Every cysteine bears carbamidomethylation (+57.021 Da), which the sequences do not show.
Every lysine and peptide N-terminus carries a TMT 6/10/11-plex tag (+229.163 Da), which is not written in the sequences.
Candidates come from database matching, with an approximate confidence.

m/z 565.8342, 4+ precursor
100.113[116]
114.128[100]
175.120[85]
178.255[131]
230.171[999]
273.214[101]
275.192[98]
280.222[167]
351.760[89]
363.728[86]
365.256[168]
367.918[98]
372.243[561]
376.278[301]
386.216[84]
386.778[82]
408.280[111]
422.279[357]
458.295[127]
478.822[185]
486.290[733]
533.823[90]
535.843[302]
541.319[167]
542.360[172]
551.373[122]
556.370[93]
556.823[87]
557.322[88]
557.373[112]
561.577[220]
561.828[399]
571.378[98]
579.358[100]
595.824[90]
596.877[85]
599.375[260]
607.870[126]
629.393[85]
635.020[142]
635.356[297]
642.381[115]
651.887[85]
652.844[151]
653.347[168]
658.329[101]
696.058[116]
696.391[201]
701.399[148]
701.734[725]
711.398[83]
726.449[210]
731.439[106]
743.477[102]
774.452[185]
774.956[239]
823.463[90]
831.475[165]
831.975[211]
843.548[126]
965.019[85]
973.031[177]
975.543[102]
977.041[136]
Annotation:
y1	376.278
y4	743.477
y4(2+)	372.243
y9(2+)	595.824
y10(2+)	652.844
b3(2+)	365.256
b4	843.548
b4(2+)	422.279
b5(2+)	478.822
b6(2+)	535.843
b7(2+)	579.358
b8(2+)	607.870
y3-17	629.393
y4-17	726.449
y4-17(2+)	363.728
b9-18(2+)	642.381
parent-17(4+)	561.577
cleaved tag	230.171
parent-17(4+) isotope	561.828
y10(2+) isotope	653.347
Top hit: KAANINSGSSEPNRK
ID confidence: high, 99%
Close rivals: none
PTMs: only the fixed ones
Molecular formula: C87[13C]12H169N26[15N]3O30
Calculated mass: 2259.2904 Da
Precursor error: +7.7 ppm
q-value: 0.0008
Observed mass: 2259.308 Da
Residues the ladder does not order: K1-A3, S9-E11, P12-R14

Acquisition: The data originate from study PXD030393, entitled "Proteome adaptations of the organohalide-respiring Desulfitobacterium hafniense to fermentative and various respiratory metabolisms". Biological source: Desulfitobacterium hafniense DCB-2. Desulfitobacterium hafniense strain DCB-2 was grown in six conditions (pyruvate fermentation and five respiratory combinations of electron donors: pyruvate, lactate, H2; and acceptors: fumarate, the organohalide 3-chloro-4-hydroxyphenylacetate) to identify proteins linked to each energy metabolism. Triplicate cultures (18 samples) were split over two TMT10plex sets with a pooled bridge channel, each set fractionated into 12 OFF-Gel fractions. Sample details: strain: DCB-2; material: cells; extract: OFF-Gel peptide fraction; fraction: 12. The proteins had been digested by trypsin. Fragment spectra were generated by HCD and measured on Orbitrap Fusion Lumos.